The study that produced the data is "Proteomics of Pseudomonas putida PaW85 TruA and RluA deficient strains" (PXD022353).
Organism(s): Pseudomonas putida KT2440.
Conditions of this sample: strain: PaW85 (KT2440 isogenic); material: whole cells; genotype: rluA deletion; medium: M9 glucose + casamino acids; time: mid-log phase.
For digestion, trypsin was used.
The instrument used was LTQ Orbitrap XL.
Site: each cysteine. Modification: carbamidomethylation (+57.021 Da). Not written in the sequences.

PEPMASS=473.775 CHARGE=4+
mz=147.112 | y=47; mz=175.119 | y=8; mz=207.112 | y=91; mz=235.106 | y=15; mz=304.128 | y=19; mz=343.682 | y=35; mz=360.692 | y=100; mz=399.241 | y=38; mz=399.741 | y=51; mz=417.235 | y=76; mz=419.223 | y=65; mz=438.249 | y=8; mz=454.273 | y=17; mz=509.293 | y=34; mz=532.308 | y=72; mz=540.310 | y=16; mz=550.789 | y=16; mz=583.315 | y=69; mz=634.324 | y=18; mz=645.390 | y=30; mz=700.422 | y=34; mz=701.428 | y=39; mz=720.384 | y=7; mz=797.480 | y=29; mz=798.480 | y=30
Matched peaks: 147.11 (y1+); 360.69 (b6++); 417.24 (b7++); 438.25 (y7++); 454.27 (b4+); 509.29 (b9++); 583.32 (b5+); 634.32 (y5+); 720.38 (b6+)
Interpretation: RSPIEHLLALKDCLVK
Reliability: 90%
Formula: C84H146N24O23S
Monoisotopic mass: 1891.0713 Da
Species: Pseudomonas putida
Precursor neutral mass: 1891.071 Da
Order taken from the database: R1-I4, L8-A9, L10-K11, D12-V15